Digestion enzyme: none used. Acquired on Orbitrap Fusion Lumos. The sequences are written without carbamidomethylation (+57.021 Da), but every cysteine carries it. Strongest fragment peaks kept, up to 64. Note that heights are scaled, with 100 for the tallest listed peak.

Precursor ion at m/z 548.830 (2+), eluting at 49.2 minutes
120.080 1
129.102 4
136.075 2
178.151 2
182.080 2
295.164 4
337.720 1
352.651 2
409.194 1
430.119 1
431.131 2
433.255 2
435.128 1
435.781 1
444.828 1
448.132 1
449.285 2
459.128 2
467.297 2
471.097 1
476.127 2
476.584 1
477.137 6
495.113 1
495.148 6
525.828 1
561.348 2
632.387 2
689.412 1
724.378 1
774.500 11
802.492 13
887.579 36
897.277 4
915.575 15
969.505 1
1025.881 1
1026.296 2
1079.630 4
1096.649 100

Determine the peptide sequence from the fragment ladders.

A neutral mass of 1095.645 Da follows from the precursor at m/z 548.830 with charge 2+.

b ladder, starting at 1.007 for a proton, read from the N-terminus:
b? 433.255: +432.248 = residues not identified by this step
b? 561.348: +128.093 = K
b? 632.387: +71.039 = A
b? 689.412: +57.025 = G
b? 802.492: +113.080 = L/I
b? 915.575: +113.083 = L/I
Gap from the last b ion to MH+ - H2O: 163.07 = Y

From these steps alone: [432.248]KAGLLY. Each L may be isoleucine.

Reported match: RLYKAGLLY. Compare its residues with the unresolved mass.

- RLY: calculated 432.249, observed 432.248
Peptide mass: 1095.644 Da (calculated).

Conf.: 99%
Annotation: 136.075 [Y immonium], 182.080 [y1+], 295.164 [y2+], 433.255 [b3+], 449.285 [b8-H2O++], 561.348 [b4+], 632.387 [b5+], 689.412 [b6+], 774.500 [a7+], 802.492 [b7+], 887.579 [a8+], 915.575 [b8+], 1096.649 [precursor+]